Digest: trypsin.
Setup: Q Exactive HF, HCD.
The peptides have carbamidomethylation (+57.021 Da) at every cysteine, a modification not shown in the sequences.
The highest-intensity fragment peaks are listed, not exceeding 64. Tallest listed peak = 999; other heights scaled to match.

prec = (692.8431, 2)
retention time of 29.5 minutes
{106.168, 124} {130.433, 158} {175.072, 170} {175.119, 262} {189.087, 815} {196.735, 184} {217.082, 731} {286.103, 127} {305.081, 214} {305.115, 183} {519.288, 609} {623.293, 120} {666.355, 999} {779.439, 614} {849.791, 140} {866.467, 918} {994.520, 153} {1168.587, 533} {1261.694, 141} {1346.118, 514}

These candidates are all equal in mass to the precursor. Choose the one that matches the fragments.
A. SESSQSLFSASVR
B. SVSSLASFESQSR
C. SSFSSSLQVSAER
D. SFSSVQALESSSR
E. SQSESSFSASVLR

A
b and y ions matched to peaks: 8 for A, 1 for B, 2 for C, 1 for D and 3 for E.

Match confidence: 99%
Peaks accounted for: int SS at 175.072; y1 at 175.119; a2 at 189.087; b2 at 217.082; b3-H2O at 286.103; y5 at 519.288; y6 at 666.355; y7 at 779.439; y8 at 866.467; y9 at 994.520; y11 at 1168.587